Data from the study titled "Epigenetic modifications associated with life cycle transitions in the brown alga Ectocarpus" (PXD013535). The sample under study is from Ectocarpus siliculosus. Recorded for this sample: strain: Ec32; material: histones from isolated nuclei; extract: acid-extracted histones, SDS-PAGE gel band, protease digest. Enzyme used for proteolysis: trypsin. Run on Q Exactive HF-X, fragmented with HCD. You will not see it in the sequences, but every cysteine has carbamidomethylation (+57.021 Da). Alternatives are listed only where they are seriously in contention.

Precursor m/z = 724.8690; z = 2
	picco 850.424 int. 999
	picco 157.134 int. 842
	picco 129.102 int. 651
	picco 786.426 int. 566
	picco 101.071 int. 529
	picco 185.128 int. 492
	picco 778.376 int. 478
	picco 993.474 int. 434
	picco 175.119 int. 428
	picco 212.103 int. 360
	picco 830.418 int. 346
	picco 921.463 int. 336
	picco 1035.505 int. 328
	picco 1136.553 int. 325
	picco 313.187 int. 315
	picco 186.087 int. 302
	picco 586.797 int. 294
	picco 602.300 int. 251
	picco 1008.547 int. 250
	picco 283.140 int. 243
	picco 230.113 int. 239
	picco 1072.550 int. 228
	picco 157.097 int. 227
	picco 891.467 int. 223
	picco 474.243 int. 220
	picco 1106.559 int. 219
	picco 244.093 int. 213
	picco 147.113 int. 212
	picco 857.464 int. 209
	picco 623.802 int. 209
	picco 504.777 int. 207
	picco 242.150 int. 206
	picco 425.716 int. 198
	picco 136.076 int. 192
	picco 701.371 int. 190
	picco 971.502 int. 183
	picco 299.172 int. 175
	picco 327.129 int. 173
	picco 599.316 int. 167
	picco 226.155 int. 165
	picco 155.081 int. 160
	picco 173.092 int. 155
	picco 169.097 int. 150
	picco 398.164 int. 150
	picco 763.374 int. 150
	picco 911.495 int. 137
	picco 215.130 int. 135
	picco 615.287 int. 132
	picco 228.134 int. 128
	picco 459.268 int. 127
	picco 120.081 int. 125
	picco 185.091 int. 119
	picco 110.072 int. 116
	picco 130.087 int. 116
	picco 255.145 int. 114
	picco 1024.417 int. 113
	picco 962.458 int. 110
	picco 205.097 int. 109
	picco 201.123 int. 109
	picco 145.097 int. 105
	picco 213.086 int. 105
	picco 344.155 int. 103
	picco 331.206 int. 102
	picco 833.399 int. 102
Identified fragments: 175.119 = y1 +R, 331.206 = y3 +GV, 459.268 = y4 +Q, 850.424 = y7 +PFM[Oxidation], 425.716 = y7^2, 921.463 = y8 +A, 1035.505 = y9 +N, 1136.553 = y10 +T, 185.128 = b2 +AI, 313.187 = b3 +Q, 599.316 = b6 +TNA, 786.426 = y7-CH4SO, 833.399 = y7-NH3, 857.464 = y8-CH4SO, 971.502 = y9-CH4SO, 1072.550 = y10-CH4SO, 623.802 = y11-H2O^2, 157.134 = a2, 283.140 = internal-NAP, 344.155 = internal-QTN, 101.071 = immonium Q, 120.081 = immonium F
Best candidate: AIQTNAPFM[Oxidation]QGVR
ID confidence: 0.99
Competing matches: none in contention
Precursor error: -0.5 ppm; Explained intensity: 45%; Bond coverage: 8 of 12; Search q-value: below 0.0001; Source protein: Uncharacterized protein (Esi_0046_0111, D7G1Z4); Protein positions: 137-149; Species: Ectocarpus siliculosus